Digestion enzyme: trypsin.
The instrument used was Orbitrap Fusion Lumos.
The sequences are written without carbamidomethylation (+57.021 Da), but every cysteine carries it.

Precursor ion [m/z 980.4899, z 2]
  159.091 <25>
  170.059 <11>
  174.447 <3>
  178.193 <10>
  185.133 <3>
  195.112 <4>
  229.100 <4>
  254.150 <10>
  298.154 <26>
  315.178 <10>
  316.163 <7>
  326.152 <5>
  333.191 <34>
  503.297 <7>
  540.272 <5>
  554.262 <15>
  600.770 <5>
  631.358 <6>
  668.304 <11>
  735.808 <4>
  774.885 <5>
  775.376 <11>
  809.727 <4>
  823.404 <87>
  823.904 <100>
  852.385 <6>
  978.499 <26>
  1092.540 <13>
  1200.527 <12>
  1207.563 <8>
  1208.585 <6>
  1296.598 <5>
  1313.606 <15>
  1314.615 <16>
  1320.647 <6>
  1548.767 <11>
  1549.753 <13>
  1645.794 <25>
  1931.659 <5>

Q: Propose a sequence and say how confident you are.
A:
  WKPPMIDNPSYQGIWK	0.99

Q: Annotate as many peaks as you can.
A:
  823.904 y14++ isotope
  823.404 y14++
  333.191 y2
  298.154 b2-NH3
  978.499 y8
  1645.794 y14
  159.091 imm(W)
  554.262 int(PPMID)
  1092.540 y9
  668.304 int(PPMIDN)
  1548.767 y13
  315.178 b2
  1207.563 y10
  503.297 y4
  316.163 y2-NH3
  631.358 y5
  1320.647 y11
  326.152 int(PPM)
  774.885 y13++
  540.272 b9++
  229.100 int(PM)
  195.112 int(PP)

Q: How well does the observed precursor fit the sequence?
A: The m/z calculates to 980.4929, so the error is -3.1 ppm.

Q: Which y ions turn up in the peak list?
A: y2, y4, y5, y8, y9, y10, y11, y13 and y14.

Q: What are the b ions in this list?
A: b2 and b9.